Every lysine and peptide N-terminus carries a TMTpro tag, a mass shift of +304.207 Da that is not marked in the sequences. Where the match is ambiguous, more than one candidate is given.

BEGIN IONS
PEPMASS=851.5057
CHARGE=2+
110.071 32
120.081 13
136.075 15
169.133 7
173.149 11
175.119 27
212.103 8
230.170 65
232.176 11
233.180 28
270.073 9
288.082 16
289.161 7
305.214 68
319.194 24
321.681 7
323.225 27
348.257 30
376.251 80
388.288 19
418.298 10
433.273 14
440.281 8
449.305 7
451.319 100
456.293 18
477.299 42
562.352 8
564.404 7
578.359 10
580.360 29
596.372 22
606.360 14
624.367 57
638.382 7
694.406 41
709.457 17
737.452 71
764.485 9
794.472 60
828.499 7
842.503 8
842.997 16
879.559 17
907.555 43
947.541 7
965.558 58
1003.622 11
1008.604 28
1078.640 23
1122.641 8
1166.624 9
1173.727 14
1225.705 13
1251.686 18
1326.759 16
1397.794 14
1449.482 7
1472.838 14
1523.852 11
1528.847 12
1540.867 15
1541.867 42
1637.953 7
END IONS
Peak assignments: [(451.319, "y1 +K"), (580.360, "y2 +E"), (694.406, "y3 +N"), (965.558, "y6 +GLT"), (1078.640, "y7 +L"), (1225.705, "y8 +F"), (1326.759, "y9 +T"), (376.251, "b1 +A"), (477.299, "b2 +T"), (624.367, "b3 +F"), (737.452, "b4 +L"), (794.472, "b5 +G"), (907.555, "b6 +L"), (1008.604, "b7 +T"), (1122.641, "b8 +N"), (1251.686, "b9 +E"), (562.352, "y2-H2O"), (947.541, "y6-H2O"), (606.360, "b3-H2O"), (348.257, "a1"), (449.305, "a2"), (596.372, "a3"), (709.457, "a4"), (879.559, "a6"), (842.503, "prec-H2O++"), (842.997, "prec-NH3++"), (120.081, "Imm-F"), (305.214, "intact tag")]
Match: ATFLGLTNEK - 99%
Formula: C65[13C]14H130N14[15N]4O22
Explained intensity: 62%
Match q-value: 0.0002
Order taken from the database: none

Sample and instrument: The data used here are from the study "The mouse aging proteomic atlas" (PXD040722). Sample origin: Mus musculus. Sample details: strain: C57BL/6J; genotype: wild type; mixed in run: ages 6, 15, 24 and 30 months. The protease here was trypsin. The instrument was Orbitrap Fusion Lumos.